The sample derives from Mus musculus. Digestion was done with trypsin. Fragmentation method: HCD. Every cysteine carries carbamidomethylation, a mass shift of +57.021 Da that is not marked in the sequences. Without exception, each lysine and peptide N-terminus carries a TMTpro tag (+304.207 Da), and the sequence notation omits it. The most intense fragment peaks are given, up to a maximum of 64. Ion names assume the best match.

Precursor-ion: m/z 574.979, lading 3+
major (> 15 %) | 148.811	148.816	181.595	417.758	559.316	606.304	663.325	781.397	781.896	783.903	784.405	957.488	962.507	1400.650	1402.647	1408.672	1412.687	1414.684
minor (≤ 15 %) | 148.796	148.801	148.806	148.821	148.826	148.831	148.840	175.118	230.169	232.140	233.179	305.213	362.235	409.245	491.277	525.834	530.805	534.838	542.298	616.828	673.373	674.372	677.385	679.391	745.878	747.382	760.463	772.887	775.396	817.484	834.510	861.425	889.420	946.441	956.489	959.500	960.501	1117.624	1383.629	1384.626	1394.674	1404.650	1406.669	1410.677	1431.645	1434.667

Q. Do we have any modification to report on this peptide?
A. Yes. The peptide carries the following: oxidation on P8.

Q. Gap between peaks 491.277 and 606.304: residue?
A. The gap equals 115.027 and corresponds to aspartate (D), which has a residue mass of 115.027.

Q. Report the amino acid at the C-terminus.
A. R (arginine).

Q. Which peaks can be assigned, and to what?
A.
m/z 175.12: y1 +R
m/z 232.14: y2 +G
m/z 834.51: y5 +GP[Oxidation]K
m/z 417.76: y5²⁺
m/z 530.81: y7²⁺ +PE
m/z 1117.62: y8 +G
m/z 559.32: y8²⁺
m/z 616.83: y9²⁺ +D
m/z 362.24: b1 +G
m/z 491.28: b2 +E
m/z 606.30: b3 +D
m/z 663.33: b4 +G
m/z 889.42: b6 +PE
m/z 946.44: b7 +G
m/z 760.46: y4-NH3
m/z 817.48: y5-NH3
m/z 409.25: y5-NH3²⁺
m/z 861.43: a6
m/z 305.21: intact tag

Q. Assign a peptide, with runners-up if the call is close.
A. GEDGPEGP[Oxidation]KGR
Match confidence: 0.90
Not ruled out: none